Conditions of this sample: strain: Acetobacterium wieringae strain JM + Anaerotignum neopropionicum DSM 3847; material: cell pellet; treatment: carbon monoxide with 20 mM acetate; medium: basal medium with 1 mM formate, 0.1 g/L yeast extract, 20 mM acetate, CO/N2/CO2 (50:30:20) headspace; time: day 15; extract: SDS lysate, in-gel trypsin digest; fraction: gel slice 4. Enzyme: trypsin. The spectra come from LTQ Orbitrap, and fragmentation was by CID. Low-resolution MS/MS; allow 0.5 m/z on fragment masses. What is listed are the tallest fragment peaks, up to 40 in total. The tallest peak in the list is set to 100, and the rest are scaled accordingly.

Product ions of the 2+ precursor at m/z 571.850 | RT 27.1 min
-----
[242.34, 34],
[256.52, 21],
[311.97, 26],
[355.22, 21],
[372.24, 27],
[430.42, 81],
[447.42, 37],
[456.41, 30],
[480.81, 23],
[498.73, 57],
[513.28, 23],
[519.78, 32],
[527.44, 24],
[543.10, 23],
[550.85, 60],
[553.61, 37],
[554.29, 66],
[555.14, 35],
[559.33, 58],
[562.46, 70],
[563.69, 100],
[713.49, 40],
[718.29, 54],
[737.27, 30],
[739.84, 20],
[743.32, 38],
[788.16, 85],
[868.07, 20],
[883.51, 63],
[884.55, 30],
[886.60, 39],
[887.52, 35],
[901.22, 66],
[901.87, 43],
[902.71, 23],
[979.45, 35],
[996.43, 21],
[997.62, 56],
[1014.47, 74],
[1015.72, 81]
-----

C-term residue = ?
That is lysine (K).

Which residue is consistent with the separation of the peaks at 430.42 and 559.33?
With a residue mass of 129.04, glutamate (E) matches the gap of 128.91.

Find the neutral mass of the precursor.
It comes to 1141.685 Da, via (m/z − 1.00728) × 2.

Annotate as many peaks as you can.
  430.42 y4
  559.33 y5 +E
  886.60 y8 +DVI
  1014.47 y9 +Q
  372.24 b3 +KQD
  713.49 b6 +VIE
  883.51 b8 +AV
  996.43 b9 +I
  355.22 b3-NH3
  563.69 p-NH3++
  884.55 b8 isotope

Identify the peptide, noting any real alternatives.
KQDVIEAVIK [probable, 90%]

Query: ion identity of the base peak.
m/z 563.69: p-NH3++, the whole peptide after loss of ammonia.